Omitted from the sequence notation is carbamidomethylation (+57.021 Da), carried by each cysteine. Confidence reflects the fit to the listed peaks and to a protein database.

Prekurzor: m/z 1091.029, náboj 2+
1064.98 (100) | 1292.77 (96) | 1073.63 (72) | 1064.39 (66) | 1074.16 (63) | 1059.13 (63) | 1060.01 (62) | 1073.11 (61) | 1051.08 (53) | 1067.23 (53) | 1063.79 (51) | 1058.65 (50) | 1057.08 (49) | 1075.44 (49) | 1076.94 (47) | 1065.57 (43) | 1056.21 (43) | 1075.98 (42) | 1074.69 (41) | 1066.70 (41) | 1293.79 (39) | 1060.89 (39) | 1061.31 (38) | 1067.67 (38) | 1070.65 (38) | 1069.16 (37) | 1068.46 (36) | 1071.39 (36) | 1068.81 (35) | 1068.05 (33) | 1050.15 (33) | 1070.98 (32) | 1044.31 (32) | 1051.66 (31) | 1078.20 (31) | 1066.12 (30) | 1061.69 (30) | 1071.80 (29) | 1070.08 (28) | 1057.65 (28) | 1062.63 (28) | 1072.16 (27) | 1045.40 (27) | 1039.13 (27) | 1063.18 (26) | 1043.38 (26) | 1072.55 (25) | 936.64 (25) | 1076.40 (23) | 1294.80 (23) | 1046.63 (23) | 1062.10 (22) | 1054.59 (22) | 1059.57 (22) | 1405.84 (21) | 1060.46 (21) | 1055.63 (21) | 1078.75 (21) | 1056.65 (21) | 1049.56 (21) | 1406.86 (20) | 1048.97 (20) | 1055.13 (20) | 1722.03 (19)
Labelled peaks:
1058.65 y9
1292.77 y11
1293.79 y11 M+1
1405.84 y12
1406.86 y12 M+1
Proposed peptide: LASLEDFISM(+15.99)QNEELAAQR
Probability: 60%

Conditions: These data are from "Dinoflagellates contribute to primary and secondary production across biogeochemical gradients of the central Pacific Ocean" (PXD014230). The sample: organism: marine plankton community; material: particulate biomass on filter; setting: 200 m depth; station: 5. Proteins were subjected to digestion with trypsin. MS/MS acquired on Orbitrap Fusion. MS2 resolution: low (0.5 m/z tolerance).